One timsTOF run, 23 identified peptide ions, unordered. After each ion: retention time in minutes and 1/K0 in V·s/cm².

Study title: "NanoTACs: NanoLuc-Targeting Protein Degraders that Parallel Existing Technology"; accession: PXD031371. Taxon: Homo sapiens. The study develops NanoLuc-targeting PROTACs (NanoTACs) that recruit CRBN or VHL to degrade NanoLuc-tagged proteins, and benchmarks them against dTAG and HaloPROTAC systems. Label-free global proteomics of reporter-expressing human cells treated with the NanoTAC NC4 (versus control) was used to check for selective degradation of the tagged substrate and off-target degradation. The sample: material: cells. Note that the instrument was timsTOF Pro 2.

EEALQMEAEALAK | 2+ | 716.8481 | 78.7 min | 0.995
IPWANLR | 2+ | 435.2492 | 61.6 min | 0.771
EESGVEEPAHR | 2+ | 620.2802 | 69.6 min | 0.900
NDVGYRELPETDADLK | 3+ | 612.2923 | 62.0 min | 0.812
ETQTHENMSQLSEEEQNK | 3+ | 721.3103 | 41.0 min | 0.870
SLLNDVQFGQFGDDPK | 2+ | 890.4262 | 94.2 min | 1.117
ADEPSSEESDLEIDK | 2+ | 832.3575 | 56.2 min | 1.005
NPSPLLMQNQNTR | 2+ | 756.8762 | 52.3 min | 0.992
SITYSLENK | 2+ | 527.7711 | 48.0 min | 0.837
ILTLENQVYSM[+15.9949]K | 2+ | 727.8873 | 57.0 min | 1.008
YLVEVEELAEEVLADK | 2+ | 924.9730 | 113.1 min | 1.110
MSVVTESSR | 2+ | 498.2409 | 35.7 min | 0.814
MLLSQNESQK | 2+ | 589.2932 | 39.2 min | 0.860
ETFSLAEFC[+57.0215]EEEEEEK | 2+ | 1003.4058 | 89.5 min | 1.118
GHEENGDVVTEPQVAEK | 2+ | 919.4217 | 43.1 min | 1.068
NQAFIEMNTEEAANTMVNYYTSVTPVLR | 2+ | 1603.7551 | 110.7 min | 1.463
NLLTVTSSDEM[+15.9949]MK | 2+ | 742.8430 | 65.2 min | 0.981
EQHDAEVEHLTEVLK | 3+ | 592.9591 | 64.5 min | 0.858
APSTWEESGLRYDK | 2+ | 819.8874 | 55.9 min | 1.044
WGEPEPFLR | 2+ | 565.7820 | 77.8 min | 0.851
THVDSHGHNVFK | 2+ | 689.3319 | 11.5 min | 0.943
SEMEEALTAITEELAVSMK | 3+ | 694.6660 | 116.9 min | 0.930
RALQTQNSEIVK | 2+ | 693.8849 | 34.5 min | 0.963